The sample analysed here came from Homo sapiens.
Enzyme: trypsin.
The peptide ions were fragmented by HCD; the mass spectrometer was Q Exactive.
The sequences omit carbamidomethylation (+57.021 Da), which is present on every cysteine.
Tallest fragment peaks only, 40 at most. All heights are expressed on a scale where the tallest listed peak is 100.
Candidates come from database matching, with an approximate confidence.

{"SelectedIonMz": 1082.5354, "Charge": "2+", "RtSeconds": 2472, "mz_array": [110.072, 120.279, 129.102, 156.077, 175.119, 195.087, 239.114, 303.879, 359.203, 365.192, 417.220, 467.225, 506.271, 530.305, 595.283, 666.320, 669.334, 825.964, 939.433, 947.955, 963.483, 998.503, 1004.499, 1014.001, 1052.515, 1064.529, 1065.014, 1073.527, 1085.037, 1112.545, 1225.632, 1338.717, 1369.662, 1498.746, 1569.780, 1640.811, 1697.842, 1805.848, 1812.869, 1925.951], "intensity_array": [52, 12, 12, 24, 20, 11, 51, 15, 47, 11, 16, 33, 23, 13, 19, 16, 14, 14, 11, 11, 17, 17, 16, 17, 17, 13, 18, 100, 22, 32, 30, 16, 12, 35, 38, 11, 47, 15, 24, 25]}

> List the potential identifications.
HTLDGAACLLNSNKYFPSR (very strong)

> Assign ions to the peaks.
110.072,imm H
175.119,y1
239.114,b2
359.203,y3
467.225,b4
506.271,y4
595.283,b6
666.320,b7
669.334,y5
939.433,b9
963.483,y17^2
998.503,y8
1014.001,y18^2
1052.515,b10
1073.527,precursor-H2O^2
1112.545,y9
1225.632,y10
1338.717,y11
1498.746,y12
1569.780,y13
1640.811,y14
1697.842,y15
1805.848,b16
1812.869,y16
1925.951,y17

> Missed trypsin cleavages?
1 found, after K14.